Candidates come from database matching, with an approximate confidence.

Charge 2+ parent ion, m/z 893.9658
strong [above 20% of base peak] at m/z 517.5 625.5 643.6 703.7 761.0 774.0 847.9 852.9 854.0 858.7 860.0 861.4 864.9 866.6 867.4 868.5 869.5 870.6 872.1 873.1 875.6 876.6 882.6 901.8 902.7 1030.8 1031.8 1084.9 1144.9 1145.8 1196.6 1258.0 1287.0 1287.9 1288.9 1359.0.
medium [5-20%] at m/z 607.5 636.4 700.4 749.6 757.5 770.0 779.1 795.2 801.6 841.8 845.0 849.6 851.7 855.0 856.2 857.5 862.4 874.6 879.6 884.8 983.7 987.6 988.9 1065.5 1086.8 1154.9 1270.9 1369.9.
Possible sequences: {"VTDLTINEPTGEVSGVR": 0.99}
Mods: none; Cleavages seen: 9 of 16; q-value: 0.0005; Order not shown by the fragments: V1-L4, G11-E12, S14-R17
Peak identities:
ion	m/z
y11	1144.9
y9	901.8
y11 iso1	1145.8
y10	1030.8
y9 iso1	902.7
y7	703.7
y13	1359.0
b6	643.6
y10 iso1	1031.8
y5	517.5
y12	1258.0
b10	1084.9
b6-H2O	625.5
b9	983.7
b7	757.5
b12	1270.9
b13	1369.9

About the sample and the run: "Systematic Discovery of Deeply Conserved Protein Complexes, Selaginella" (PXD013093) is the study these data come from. The sample analysed here came from Selaginella moellendorffii. Recorded for this sample: run type: fraction series; material: green tissue; extract: native protein extract, size exclusion chromatography; fraction: SEC fraction 06. Proteolysis was carried out with trypsin. The instrument in this experiment was Orbitrap Fusion Lumos. Fragment masses are of low resolution, good to about 0.5 m/z.